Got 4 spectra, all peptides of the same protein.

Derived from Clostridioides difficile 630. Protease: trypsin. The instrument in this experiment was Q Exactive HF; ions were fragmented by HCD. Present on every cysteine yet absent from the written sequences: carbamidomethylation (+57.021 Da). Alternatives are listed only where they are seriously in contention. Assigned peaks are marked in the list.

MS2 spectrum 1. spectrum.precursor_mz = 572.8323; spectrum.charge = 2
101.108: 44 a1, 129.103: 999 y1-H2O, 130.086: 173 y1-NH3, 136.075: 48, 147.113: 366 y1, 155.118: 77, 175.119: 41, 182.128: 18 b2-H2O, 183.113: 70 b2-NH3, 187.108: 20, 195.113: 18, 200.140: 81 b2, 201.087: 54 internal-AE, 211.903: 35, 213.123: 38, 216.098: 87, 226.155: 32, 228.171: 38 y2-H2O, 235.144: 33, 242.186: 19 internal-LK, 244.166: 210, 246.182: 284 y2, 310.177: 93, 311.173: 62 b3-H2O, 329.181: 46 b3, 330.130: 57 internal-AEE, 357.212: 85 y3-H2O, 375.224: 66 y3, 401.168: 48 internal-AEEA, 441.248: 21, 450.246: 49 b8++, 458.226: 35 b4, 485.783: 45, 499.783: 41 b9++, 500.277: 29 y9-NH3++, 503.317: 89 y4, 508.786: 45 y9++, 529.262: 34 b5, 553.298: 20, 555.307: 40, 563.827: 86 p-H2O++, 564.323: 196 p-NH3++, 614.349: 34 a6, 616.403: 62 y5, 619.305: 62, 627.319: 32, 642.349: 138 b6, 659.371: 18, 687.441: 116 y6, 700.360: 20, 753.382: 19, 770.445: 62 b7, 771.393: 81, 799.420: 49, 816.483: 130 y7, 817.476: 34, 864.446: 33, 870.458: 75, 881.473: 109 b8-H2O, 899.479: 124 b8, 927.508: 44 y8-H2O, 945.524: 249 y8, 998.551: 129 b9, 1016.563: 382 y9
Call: KAEEALKEVK (secure, 99%)

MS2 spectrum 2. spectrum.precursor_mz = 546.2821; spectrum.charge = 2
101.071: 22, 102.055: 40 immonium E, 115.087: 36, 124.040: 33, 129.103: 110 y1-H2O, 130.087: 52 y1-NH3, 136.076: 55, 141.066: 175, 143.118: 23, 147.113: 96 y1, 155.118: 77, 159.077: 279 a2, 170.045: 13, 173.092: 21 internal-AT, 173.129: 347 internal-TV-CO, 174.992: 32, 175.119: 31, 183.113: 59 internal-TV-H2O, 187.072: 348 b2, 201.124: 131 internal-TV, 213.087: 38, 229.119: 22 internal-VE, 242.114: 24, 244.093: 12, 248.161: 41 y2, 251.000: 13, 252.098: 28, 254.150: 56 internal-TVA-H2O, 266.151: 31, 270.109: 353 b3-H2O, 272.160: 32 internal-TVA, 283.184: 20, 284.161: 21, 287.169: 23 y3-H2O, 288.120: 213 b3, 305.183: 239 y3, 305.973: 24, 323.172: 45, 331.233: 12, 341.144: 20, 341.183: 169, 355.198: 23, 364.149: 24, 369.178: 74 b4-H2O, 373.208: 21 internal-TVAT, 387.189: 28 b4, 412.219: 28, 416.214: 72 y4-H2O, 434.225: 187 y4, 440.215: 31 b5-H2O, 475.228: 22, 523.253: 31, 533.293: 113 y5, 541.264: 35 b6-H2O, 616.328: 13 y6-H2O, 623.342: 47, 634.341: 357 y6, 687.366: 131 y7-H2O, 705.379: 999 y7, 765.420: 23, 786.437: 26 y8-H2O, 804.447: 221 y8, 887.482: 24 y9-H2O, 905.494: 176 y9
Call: GETVATVEGTK (secure, 99%)

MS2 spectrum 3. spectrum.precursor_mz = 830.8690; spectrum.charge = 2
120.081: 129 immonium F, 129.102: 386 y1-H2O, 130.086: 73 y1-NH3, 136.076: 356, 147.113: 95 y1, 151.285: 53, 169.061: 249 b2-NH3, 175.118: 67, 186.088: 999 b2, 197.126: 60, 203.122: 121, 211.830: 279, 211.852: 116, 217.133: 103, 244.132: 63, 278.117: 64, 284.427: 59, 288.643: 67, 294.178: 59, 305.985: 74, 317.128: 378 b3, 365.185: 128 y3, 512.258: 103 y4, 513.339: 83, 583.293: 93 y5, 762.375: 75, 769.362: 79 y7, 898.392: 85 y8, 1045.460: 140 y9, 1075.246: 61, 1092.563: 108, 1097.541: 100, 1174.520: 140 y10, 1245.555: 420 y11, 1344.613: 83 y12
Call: GQMVAEFEDAAFSMK (secure, 99%)

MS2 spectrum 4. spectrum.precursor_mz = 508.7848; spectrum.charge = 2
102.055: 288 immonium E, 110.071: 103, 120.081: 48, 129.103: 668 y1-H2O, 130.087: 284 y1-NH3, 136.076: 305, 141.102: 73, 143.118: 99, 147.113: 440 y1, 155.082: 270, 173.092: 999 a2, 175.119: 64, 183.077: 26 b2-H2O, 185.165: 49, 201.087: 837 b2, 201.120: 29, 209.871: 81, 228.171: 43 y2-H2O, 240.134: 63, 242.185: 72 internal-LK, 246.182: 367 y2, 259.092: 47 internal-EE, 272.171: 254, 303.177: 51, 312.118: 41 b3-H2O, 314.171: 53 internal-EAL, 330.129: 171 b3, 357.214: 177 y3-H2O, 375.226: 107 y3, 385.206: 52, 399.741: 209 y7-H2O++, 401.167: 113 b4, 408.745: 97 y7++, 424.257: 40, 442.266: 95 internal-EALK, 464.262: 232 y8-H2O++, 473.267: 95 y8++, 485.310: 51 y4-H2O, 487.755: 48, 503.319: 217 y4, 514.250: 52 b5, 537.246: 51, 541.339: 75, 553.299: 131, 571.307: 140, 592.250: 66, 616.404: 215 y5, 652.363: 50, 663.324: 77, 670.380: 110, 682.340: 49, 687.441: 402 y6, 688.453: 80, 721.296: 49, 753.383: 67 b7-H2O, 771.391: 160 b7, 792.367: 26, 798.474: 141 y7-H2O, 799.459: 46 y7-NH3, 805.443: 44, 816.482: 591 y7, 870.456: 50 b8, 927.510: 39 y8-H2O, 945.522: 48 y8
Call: AEEALKEVK (secure, 99%)

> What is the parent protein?
Peptidylprolyl isomerase PrsA-like (prsA1, Q180Z8).

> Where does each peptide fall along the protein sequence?
GETVATVEGTK (25-35), KAEEALKEVK (208-217), AEEALKEVK (209-217), GQMVAEFEDAAFSMK (247-261).

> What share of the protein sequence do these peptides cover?
Together they cover 36 out of 331 residues (11%).